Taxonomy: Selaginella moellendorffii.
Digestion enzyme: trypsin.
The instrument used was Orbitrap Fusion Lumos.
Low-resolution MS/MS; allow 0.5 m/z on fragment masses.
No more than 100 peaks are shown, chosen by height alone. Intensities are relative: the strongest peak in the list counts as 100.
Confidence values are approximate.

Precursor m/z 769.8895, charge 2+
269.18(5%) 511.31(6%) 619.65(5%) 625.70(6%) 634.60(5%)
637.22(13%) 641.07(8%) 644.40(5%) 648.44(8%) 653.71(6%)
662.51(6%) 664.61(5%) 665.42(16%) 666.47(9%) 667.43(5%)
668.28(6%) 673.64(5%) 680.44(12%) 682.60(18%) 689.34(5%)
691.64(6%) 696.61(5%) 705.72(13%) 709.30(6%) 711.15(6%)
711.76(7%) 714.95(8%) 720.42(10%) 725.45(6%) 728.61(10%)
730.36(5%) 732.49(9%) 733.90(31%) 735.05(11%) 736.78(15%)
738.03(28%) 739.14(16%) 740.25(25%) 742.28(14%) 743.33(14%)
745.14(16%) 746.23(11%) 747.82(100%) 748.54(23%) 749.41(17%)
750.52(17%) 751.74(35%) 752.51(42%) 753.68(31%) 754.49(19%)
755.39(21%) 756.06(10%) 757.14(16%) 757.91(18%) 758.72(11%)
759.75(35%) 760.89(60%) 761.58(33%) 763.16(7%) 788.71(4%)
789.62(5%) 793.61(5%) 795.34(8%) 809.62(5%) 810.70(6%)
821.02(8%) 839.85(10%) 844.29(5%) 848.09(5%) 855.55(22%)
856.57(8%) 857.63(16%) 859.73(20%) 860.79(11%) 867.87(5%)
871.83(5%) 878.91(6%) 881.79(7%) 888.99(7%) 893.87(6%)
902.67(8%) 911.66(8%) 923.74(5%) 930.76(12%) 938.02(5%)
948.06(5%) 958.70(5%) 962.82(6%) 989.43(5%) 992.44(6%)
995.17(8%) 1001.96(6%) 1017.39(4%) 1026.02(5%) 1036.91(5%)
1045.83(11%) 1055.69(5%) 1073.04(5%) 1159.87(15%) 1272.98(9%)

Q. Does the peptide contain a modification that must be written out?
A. No modifications to list.

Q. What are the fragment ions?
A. 788.71 is y6 | 859.73 is y7 +A | 958.70 is y8 +V | 1045.83 is y9 +S | 1159.87 is y10 +N | 1272.98 is y11 +L | 637.22 is y11^2+ | 705.72 is y12^2+ +H | 680.44 is b6 | 751.74 is b7 +A | 634.60 is y5-NH3 | 662.51 is b6-H2O | 760.89 is parent-H2O^2+ | 860.79 is y7 M+1

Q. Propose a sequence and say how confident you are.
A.
1. EHLNSVAHFLESR - 0.98

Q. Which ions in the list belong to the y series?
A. y6, y7, y8, y9, y10, y11 and y12.

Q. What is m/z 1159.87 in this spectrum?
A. m/z 1159.87 is y10: the last 10 residues (NSVAHFLESR), charge 1+.

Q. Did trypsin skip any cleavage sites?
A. Missed cleavages: none.